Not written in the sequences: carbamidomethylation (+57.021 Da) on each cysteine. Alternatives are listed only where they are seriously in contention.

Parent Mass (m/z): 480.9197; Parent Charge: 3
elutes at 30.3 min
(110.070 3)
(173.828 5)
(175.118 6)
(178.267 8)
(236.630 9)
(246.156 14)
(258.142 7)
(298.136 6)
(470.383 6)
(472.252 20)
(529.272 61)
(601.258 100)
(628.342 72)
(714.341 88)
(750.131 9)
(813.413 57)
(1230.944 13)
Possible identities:
- DRDVDIVVGPEAR (firm)
Mods: none | Chemical formula: C60H101N19O22 | Bond coverage: 7 of 12 | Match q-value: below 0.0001 | Neutral mass: 1439.737 Da | Residues whose order the peaks leave open: D1-D5, P10-E11
Matched peaks: {"601.258": "b5+", "714.341": "b6+", "628.342": "y6+", "529.272": "y5+", "813.413": "b7+", "472.252": "y4+", "246.156": "y2+", "236.630": "y4++", "175.118": "y1+"}

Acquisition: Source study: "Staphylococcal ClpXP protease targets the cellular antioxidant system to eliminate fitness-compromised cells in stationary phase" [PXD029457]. Origin (species): Staphylococcus aureus. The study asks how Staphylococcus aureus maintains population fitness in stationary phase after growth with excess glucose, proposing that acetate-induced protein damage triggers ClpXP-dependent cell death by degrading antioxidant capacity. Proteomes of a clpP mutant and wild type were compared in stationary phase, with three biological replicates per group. The digesting enzyme was trypsin. Mass spectrometer: Orbitrap Fusion Lumos.